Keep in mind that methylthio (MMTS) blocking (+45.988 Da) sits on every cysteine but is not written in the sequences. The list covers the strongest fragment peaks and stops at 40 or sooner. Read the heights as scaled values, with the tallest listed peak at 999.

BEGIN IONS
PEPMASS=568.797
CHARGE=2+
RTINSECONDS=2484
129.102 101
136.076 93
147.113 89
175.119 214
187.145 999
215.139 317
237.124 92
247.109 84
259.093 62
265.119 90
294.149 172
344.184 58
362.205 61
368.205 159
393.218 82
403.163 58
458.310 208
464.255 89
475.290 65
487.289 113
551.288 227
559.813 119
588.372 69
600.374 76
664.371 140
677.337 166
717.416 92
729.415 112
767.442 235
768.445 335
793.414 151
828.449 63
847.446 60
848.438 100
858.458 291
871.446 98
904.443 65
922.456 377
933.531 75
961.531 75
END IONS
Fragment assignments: 147.113 -> y1, 294.149 -> y2, 393.218 -> y3, 464.255 -> y4, 551.288 -> y5, 664.371 -> y6, 793.414 -> y7, 922.456 -> y8, 215.139 -> b2, 344.184 -> b3, 129.102 -> y1-H2O, 487.289 -> y5-CH4SO, 600.374 -> y6-CH4SO, 729.415 -> y7-CH4SO, 858.458 -> y8-CH4SO, 904.443 -> y8-H2O, 187.145 -> a2, 259.093 -> EE internal
Sequence: TLEELSAVM(ox)K [0.99]
Chemical formula: C48H85N11O18S
Theoretical neutral mass: 1135.5795 Da
Matched intensity: 57%
Bonds covered: 8 of 9
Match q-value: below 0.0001
Source protein: Lactoperoxidase (Lpo, Q5SW46)
Protein positions: 578-587
Species: Mus musculus
Residues the ladder does not order: T1-L2

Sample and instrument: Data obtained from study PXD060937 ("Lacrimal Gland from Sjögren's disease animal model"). Sample origin: Mus musculus. Lacrimal glands lysed in 8 M urea buffer, sonicated; 200 µg protein digested with trypsin/Lys-C on S-Trap; nanoLC (C18, 120 min gradient) on Orbitrap Fusion, DDA top-20 HCD, label-free quantitation. The sample: material: lacrimal gland; strain: BALB/c; health: healthy control; time: 38 weeks of age; extract: urea lysate, S-Trap tryptic digest. The peptides result from digestion with trypsin. Measured on Orbitrap Fusion ETD (HCD).